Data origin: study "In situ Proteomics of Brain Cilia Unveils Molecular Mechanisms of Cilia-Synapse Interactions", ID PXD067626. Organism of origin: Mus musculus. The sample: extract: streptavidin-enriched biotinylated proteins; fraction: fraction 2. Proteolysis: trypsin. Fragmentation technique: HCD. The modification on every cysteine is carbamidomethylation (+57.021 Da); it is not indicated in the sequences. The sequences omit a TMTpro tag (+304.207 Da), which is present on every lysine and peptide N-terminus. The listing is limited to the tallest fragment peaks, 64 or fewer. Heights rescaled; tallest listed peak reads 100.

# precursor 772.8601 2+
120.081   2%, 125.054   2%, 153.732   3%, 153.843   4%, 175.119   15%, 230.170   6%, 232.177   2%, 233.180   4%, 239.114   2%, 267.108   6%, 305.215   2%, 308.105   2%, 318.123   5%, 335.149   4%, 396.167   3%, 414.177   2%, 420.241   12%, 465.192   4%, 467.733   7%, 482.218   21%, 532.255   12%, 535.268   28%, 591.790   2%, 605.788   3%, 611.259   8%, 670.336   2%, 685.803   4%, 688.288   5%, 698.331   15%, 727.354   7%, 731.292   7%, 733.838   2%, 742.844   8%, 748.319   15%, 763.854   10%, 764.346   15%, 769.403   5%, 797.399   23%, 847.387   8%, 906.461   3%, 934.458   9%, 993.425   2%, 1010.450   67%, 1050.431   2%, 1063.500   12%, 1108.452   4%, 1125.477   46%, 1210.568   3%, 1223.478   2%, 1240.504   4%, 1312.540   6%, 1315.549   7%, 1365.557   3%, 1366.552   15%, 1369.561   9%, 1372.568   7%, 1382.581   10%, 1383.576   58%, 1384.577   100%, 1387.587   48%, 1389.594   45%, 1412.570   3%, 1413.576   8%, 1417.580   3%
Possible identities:
1. DDYVHEFCR (0.99)
Error: +0.4 ppm
Backbone bonds with an ion: 8 of 8
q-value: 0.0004
From protein: NEDD8-activating enzyme E1 regulatory subunit (Nae1, Q8VBW6)
Protein positions: 476-484
Order taken from the database: none
Matched peaks: imm. F at 120.081, y1 at 175.119, internal-HE-CO at 239.114, internal-HE at 267.108, whole tag at 305.215, internal-FC at 308.105, y2-NH3 at 318.123, y2 at 335.149, internal-HEF-H2O at 396.167, internal-HEF at 414.177, b1 at 420.241, y3-NH3 at 465.192, b5++ at 467.733, y3 at 482.218, b6++ at 532.255, b2 at 535.268, b7++ at 605.788, y4 at 611.259, a3 at 670.336, b8++ at 685.803, b3 at 698.331, y5-NH3 at 731.292, y5 at 748.319, precursor-H2O++ at 763.854, precursor-NH3++ at 764.346, a4 at 769.403, b4 at 797.399, y6 at 847.387, a5 at 906.461, b5 at 934.458, y7-NH3 at 993.425, y7 at 1010.450, b6 at 1063.500, y8-NH3 at 1108.452, y8 at 1125.477, b7 at 1210.568